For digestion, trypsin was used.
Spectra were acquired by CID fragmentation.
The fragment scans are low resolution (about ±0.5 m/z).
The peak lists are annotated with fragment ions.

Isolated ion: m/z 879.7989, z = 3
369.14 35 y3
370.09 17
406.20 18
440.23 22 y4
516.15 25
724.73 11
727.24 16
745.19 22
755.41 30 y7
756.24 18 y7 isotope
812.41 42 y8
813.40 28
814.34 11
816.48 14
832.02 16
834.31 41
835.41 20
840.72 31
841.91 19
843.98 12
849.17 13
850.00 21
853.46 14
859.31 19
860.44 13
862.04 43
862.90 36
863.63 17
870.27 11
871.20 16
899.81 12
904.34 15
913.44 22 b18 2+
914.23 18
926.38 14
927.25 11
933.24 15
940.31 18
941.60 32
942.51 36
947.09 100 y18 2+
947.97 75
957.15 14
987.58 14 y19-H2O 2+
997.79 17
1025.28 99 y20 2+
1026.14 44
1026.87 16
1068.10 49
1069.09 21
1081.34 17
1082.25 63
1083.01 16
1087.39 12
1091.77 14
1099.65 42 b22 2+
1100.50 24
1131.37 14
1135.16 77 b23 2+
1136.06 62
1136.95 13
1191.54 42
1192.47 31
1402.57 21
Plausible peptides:
- SSTSLLGVPLGHNSSFLQGPAFAPPR (0.90)
Mods: none
Monoisotopic mass: 2636.3711 Da
Mass error: +1.4 ppm
Cleavages seen: 6 of 25
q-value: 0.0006
Neutral mass: 2636.375 Da
Residues whose order the peaks leave open: S1-L6, G7-V8, P9-Q18, P20-F22, P24-R26